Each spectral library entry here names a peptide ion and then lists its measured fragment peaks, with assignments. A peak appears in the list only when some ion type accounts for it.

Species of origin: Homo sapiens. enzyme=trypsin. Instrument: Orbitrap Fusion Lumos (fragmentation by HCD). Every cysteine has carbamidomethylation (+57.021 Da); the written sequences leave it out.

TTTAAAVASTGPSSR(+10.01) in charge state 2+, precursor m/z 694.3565
1185.613;17 [y13]
1084.566;23 [y12]
1013.527;52 [y11]
942.490;73 [y10]
871.453;69 [y9]
772.385;100 [y8]
754.366;4 [y8-H2O]
701.347;49 [y7]
683.330;4 [y7-H2O]
616.326;4 [b7]
614.315;17 [y6]
598.320;5 [b7-H2O]
517.263;7 [b6]
513.267;21 [y5]
499.253;13 [b6-H2O]
463.232;4 [y10-NH3 2+]
456.245;11 [y4]
446.225;5 [b5]
428.214;11 [b5-H2O]
375.189;5 [b4]
357.177;16 [b4-H2O]
345.176;3 [internal-TTAA]
315.166;6 [internal-TAAA]
286.140;17 [b3-H2O]
256.129;4 [internal-TGP]
244.129;7 [internal-TAA]
226.119;4 [internal-TAA-H2O]
203.102;8 [b2]
185.127;6 [y1]
185.092;10 [b2-H2O]
175.108;6 [a2]
173.092;6 [internal-TA]
Posterior probability: 0.99

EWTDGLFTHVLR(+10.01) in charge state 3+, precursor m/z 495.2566
952.570;18 [y8]
782.457;100 [y6]
635.387;73 [y5]
584.821;23 [y10 2+]
576.313;8 [y10-NH3 2+]
575.819;11 [y10-H2O 2+]
476.784;45 [y8 2+]
397.280;28 [y3]
391.731;35 [y6 2+]
387.189;11 [internal-TDGL]
318.197;19 [y5 2+]
298.210;22 [y2]
298.119;25 [b2-H2O]
288.135;19 [a2]
274.103;24 [internal-TDG]
267.672;23 [y4 2+]
185.127;22 [y1]
159.091;16 [immonium W]
120.080;80 [immonium F]
110.071;8 [immonium H]
Posterior probability: 0.99

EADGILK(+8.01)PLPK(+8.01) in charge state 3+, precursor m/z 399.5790
711.512;37 [y6]
598.426;23 [y5]
498.825;15 [y9 2+]
462.318;50 [y4]
441.314;15 [y8 2+]
355.127;13 [b4-H2O]
347.254;9 [y3-H2O]
298.104;8 [b3-H2O]
286.140;19 [internal-DGI]
252.180;100 [y2]
183.076;25 [b2-H2O]
173.092;7 [a2]
155.127;21 [y1]
137.116;65 [y1-H2O]
Posterior probability: 0.99